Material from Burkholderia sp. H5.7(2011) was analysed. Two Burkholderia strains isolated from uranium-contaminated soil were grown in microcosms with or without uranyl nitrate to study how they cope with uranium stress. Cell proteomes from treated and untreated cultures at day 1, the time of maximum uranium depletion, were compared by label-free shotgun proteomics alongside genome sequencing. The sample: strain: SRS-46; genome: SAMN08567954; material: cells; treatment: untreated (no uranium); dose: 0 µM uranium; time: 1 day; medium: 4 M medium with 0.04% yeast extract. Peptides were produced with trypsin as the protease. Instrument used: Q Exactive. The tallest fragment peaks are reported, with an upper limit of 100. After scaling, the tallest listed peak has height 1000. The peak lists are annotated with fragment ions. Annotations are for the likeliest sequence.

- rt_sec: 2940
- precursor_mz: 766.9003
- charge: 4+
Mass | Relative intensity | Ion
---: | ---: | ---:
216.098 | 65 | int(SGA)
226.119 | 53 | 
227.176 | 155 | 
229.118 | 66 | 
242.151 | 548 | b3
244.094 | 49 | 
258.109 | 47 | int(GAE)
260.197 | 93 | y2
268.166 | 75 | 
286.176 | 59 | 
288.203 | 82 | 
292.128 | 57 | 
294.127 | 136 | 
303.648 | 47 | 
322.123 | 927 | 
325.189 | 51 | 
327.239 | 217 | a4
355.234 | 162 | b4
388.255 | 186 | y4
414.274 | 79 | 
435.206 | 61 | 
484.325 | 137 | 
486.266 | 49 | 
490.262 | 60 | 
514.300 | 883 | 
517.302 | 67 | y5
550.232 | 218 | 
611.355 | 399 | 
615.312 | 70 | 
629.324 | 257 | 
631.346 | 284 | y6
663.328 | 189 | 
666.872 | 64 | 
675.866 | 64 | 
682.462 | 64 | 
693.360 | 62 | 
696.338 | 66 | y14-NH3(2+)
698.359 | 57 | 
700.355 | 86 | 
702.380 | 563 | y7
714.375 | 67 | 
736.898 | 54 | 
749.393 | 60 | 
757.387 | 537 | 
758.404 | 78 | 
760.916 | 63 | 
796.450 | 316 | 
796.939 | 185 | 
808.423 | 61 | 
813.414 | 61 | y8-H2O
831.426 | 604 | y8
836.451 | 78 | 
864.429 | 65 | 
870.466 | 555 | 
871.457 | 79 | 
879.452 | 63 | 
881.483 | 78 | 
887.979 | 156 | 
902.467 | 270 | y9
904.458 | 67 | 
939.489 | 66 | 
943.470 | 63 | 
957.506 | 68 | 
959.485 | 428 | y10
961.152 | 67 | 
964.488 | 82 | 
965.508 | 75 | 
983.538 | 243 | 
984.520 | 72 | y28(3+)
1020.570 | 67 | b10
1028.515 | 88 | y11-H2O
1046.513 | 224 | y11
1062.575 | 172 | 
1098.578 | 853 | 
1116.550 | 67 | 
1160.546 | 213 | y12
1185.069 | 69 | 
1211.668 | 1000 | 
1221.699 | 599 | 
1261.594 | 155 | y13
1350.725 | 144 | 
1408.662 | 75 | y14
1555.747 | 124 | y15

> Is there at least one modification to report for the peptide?
None.

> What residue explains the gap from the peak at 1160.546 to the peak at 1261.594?
The distance between the peaks is 101.048, which fits the residue mass of threonine (T), 101.048.

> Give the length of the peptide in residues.
It has 29 residues.

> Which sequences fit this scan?
LAGLLTQHSVFDKVFFTNSGAEANEGAIK - 0.99

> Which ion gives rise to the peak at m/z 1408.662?
m/z 1408.662 is due to y14, that is, the last 14 residues (FTNSGAEANEGAIK), charge 1+.

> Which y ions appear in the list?
y2, y4, y5, y6, y7, y8, y9, y10, y11, y12, y13, y14, y15 and y28.